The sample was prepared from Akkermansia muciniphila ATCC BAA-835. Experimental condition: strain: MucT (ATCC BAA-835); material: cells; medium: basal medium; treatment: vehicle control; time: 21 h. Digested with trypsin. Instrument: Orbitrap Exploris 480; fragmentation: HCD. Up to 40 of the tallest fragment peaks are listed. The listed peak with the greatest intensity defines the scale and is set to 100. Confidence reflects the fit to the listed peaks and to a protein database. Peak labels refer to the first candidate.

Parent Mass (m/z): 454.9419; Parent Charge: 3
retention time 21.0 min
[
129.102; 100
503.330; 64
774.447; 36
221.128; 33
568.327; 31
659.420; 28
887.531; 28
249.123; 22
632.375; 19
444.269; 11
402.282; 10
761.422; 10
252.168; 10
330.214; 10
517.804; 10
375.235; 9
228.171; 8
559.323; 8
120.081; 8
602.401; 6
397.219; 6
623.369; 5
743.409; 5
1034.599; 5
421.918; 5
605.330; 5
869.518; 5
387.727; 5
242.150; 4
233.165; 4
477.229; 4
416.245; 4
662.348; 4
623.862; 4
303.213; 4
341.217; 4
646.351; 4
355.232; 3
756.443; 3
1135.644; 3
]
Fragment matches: {"imm(F)": 120.081, "y1-H2O": 129.102, "internal TF-CO": 221.128, "b2": 228.171, "internal TF": 249.123, "y4++": 252.168, "y2": 303.213, "y6++": 330.214, "y7++": 387.727, "y3": 402.282, "y11+++": 421.918, "y8++": 444.269, "y4": 503.330, "y9++": 517.804, "y10-H2O++": 559.323, "y10++": 568.327, "y5": 602.401, "y11-H2O++": 623.369, "y11-NH3++": 623.862, "y11++": 632.375, "y6": 659.420, "b7-H2O": 743.409, "y7-H2O": 756.443, "b7": 761.422, "y7": 774.447, "y8-H2O": 869.518, "y8": 887.531, "y9": 1034.599, "y10": 1135.644}
Best match: VKTFLDGVTVRK (confidence 0.99)
Modified residues: none
Precursor mass error: +0.6 ppm
Source protein: Leucine--tRNA ligase (leuS, B2UM29)
Protein positions: 832-843
Observed mass: 1361.804 Da